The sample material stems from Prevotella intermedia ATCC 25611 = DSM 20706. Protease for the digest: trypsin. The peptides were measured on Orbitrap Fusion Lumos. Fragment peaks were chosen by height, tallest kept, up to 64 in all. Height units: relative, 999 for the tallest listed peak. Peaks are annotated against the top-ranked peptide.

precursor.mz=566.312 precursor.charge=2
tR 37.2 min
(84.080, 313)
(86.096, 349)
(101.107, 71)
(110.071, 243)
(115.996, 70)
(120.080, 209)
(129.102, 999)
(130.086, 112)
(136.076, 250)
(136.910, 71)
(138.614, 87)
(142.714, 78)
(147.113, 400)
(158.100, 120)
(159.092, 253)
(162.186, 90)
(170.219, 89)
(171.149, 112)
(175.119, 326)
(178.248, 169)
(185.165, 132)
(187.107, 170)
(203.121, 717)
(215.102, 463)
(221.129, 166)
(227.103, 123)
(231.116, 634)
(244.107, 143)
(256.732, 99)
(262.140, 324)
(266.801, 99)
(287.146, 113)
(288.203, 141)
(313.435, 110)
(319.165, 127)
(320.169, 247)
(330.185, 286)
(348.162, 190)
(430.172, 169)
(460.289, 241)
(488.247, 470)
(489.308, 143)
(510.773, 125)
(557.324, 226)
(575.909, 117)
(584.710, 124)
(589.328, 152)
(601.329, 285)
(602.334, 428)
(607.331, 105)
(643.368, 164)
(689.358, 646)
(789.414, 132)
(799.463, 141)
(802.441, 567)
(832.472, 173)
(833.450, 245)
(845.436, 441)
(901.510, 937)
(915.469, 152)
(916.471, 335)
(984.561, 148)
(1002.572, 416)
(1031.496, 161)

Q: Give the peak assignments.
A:
ion	m/z
y1	175.119
y2	288.203
y4	460.289
y6	689.358
y7	802.441
y8	901.510
b2	231.116
b3	330.185
a2	203.121
imm. L/I	86.096

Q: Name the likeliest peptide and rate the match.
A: MVVLNDATLR (very high)

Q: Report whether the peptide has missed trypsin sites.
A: There are none.

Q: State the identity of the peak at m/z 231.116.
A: Identity of m/z 231.116: b2 - the first 2 residues (MV), charge 1+.

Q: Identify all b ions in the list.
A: b2 and b3.

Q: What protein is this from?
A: DUF4252 domain-containing protein (CTI16_04140, A0A1P8JNH9), residues 44 to 53; the same sequence is also encoded elsewhere (other genes: 9).